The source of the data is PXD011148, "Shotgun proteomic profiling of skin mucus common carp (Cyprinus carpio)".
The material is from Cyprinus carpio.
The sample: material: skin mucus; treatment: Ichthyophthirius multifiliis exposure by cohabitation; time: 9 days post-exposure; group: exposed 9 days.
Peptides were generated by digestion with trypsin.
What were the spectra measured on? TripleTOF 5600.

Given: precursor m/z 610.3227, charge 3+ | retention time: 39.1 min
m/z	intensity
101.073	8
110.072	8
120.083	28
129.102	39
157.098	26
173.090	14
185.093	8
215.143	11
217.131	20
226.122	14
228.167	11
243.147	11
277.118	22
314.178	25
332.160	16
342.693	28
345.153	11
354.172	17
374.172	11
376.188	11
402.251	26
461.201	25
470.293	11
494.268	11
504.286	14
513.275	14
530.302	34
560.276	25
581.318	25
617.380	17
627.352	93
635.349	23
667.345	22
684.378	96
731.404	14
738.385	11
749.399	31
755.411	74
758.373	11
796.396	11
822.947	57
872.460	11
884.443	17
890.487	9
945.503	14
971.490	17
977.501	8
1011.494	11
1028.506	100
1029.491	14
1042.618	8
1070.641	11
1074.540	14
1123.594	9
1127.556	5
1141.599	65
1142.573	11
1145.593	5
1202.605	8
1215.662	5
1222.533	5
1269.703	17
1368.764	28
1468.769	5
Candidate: SPFEVKIGSEAGPQQVR (secure, 99%)
Formula: C80H129N23O26 | Monoisotopic mass: 1827.9479 Da | Matched intensity: 74% | Stretches of unproven order: S1-P2, Q15-R17
Peaks accounted for:
101.073	8	unassigned
110.072	8	unassigned
120.083	28	F immonium
129.102	39	unassigned
157.098	26	a2
173.090	14	unassigned
185.093	8	b2
215.143	11	unassigned
217.131	20	unassigned
226.122	14	unassigned
228.167	11	unassigned
243.147	11	unassigned
277.118	22	int(FE)
314.178	25	y5++
332.160	16	b3
342.693	28	y6++
345.153	11	unassigned
354.172	17	unassigned
374.172	11	int(PFE)
376.188	11	int(FEV)
402.251	26	y3
461.201	25	b4
470.293	11	int(EVKI)
494.268	11	unassigned
504.286	14	unassigned
513.275	14	y4-NH3
530.302	34	y4
560.276	25	b5
581.318	25	unassigned
617.380	17	unassigned
627.352	93	y5
635.349	23	y12++
667.345	22	y6-NH3
684.378	96	y6
731.404	14	unassigned
738.385	11	y7-NH3
749.399	31	y14++
755.411	74	y7
758.373	11	unassigned
796.396	11	unassigned
822.947	57	y15++
872.460	11	unassigned
884.443	17	y8
890.487	9	unassigned
945.503	14	b9
971.490	17	y9
977.501	8	unassigned
1011.494	11	y10-NH3
1028.506	100	y10
1029.491	14	unassigned
1042.618	8	unassigned
1070.641	11	unassigned
1074.540	14	b10
1123.594	9	y11-H2O
1127.556	5	b11-H2O
1141.599	65	y11
1142.573	11	unassigned
1145.593	5	b11
1202.605	8	b12
1215.662	5	unassigned
1222.533	5	unassigned
1269.703	17	y12
1368.764	28	y13
1468.769	5	unassigned